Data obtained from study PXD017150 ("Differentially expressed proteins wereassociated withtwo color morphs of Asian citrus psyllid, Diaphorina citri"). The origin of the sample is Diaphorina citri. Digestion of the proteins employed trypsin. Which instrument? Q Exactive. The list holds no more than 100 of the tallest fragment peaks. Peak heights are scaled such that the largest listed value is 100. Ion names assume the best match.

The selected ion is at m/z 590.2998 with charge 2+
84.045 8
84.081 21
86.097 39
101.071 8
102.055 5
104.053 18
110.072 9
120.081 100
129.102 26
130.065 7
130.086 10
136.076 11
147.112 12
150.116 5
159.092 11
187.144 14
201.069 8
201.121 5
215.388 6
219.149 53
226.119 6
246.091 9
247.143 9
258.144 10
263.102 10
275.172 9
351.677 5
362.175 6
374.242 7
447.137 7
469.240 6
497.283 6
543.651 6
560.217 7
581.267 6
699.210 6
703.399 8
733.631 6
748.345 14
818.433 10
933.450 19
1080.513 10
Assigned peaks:
m/z 84.045: immonium E-H2O
m/z 84.081: immonium K-NH3
m/z 86.097: immonium L/I
m/z 101.071: immonium Q
m/z 102.055: immonium E
m/z 120.081: immonium F
m/z 129.102: y1-H2O
m/z 130.086: y1-NH3
m/z 147.112: y1
m/z 219.149: a2
m/z 247.143: b2
m/z 258.144: y2-NH3
m/z 263.102: internal-FD
m/z 275.172: y2
m/z 362.175: b3
m/z 374.242: y3
m/z 447.137: internal-DDSE
m/z 703.399: y6
m/z 818.433: y7
m/z 933.450: y8
m/z 1080.513: y9
Putative peptide: VFDDSELVQK (prob. 99%)
Modified residues: none
Theoretical neutral mass: 1178.5819 Da
Precursor mass error: +2.7 ppm
Explained intensity: 69%
Bond coverage: 7 of 9
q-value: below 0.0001
From protein: Dentin sialophosphoprotein-like (LOC103505284, A0A3Q0IJL7)
Protein's organism: Diaphorina citri
Observed mass: 1178.585 Da